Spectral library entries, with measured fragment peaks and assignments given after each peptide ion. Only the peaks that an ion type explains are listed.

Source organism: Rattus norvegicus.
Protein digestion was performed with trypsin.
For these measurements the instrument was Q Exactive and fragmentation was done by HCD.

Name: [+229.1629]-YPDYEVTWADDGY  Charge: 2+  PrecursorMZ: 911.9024
m/z:102.055 intensity:6 label:Imm-E
m/z:136.076 intensity:30 label:Imm-Y
m/z:159.092 intensity:81 label:Imm-W
m/z:182.081 intensity:25 label:y1
m/z:187.070 intensity:4 label:internal-AD
m/z:213.087 intensity:5 label:internal-PD
m/z:221.094 intensity:4 label:y2-H2O
m/z:230.170 intensity:100 label:intact tag
m/z:231.060 intensity:9 label:internal-DD
m/z:239.102 intensity:16 label:y2
m/z:260.139 intensity:17 label:internal-TW-CO
m/z:288.133 intensity:16 label:internal-TW
m/z:365.238 intensity:34 label:a1
m/z:393.233 intensity:72 label:b1
m/z:505.193 intensity:7 label:internal-PDYE
m/z:605.312 intensity:74 label:b3
m/z:768.375 intensity:26 label:b4
m/z:869.423 intensity:19 label:a5
m/z:897.418 intensity:82 label:b5
m/z:996.484 intensity:19 label:b6
m/z:1079.522 intensity:20 label:b7-H2O
m/z:1080.525 intensity:24 label:b7-H2O 13C
m/z:1097.541 intensity:6 label:b7
Conf.: 99%

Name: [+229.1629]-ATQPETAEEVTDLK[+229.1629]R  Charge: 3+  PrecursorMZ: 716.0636
m/z:102.055 intensity:9 label:Imm-E
m/z:175.119 intensity:46 label:y1
m/z:199.108 intensity:9 label:internal-PE-CO
m/z:227.103 intensity:15 label:internal-PE
m/z:230.114 intensity:11 label:internal-TQ
m/z:230.170 intensity:92 label:intact tag
m/z:273.212 intensity:21 label:a1
m/z:301.207 intensity:35 label:b1
m/z:310.140 intensity:11 label:internal-PET-H2O
m/z:323.234 intensity:73 label:y3²⁺
m/z:328.150 intensity:9 label:internal-PET
m/z:374.260 intensity:8 label:a2
m/z:402.255 intensity:33 label:b2
m/z:429.232 intensity:9 label:internal-VTDL
m/z:480.805 intensity:23 label:y6²⁺
m/z:502.319 intensity:21 label:a3
m/z:512.304 intensity:9 label:b3-H2O
m/z:515.350 intensity:9 label:y2-NH3
m/z:530.313 intensity:100 label:b3
m/z:545.327 intensity:17 label:y7²⁺
m/z:545.828 intensity:18 label:y7²⁺ 13C
m/z:645.367 intensity:31 label:y9²⁺
m/z:645.459 intensity:25 label:y3
m/z:710.394 intensity:35 label:prec-NH3³⁺
m/z:756.408 intensity:24 label:b5
m/z:808.937 intensity:23 label:y12²⁺
m/z:844.509 intensity:10 label:y5-NH3
m/z:857.455 intensity:16 label:b6
m/z:861.535 intensity:15 label:y5
m/z:864.462 intensity:10 label:y13-NH3²⁺
m/z:864.957 intensity:18 label:y13-NH3²⁺ 13C
m/z:928.494 intensity:10 label:b7
m/z:1057.534 intensity:13 label:b8
m/z:1058.540 intensity:13 label:b8 13C
m/z:1089.644 intensity:9 label:y7
m/z:1186.580 intensity:11 label:b9
m/z:1187.581 intensity:15 label:b9 13C
m/z:1616.875 intensity:8 label:y12
Conf.: 99%